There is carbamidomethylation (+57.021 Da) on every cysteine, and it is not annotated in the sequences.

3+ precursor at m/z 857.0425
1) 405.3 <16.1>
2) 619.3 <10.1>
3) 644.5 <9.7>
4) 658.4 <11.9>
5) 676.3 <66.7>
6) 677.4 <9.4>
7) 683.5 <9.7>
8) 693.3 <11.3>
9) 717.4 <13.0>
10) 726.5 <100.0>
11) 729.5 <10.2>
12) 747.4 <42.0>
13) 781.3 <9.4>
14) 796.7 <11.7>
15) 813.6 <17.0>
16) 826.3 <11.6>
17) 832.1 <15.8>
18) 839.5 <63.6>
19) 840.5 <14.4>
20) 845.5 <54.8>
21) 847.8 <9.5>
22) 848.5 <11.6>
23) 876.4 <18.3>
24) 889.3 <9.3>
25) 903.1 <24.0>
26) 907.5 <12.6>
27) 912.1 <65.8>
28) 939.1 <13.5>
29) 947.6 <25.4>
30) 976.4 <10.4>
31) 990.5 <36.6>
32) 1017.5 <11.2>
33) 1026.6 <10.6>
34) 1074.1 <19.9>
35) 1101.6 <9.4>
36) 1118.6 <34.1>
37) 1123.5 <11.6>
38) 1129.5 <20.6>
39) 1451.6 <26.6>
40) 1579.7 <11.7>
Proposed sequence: (pyro)-QVHNESQTSEDNVQNEAGTIDDR
Probability: 0.90
Modified residues: cyclisation to pyroglutamate on the N-terminus
Formula: C101H157N33O46
Monoisotopic mass: 2568.0960 Da
Organism: Staphylococcus aureus
Neutral mass: 2568.106 Da
Order taken from the database: Q1-T8, S9-E10, D11-V13, D21-R23
Interpreted peaks: 405.3 is y3; 619.3 is y5; 676.3 is y6; 677.4 is y6 M+1; 717.4 is b13-H2O^2; 726.5 is b13^2; 729.5 is y7-H2O; 747.4 is y7; 781.3 is b14-H2O^2 or y21-H2O^3; 832.1 is y15^2; 847.8 is b15^2; 876.4 is y8; 903.1 is b16-H2O^2; 907.5 is b8; 912.1 is b16^2; 947.6 is b17^2; 990.5 is y9; 1017.5 is b19-H2O^2; 1026.6 is b19^2; 1074.1 is b20-H2O^2; 1101.6 is y10-NH3; 1118.6 is y10; 1123.5 is b10; 1451.6 is b13; 1579.7 is b14

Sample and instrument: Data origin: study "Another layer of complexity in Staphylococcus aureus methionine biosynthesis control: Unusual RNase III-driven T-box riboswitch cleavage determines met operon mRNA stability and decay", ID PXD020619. The sample material stems from Staphylococcus aureus subsp. aureus str. Newman. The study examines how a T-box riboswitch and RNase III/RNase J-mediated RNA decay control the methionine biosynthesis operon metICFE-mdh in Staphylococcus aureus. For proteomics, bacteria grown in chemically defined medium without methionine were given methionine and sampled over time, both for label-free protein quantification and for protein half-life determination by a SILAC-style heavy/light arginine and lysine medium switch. Proteolytic enzyme: trypsin. For these spectra the fragmentation method was CID. The fragment scans are low resolution (about ±0.5 m/z).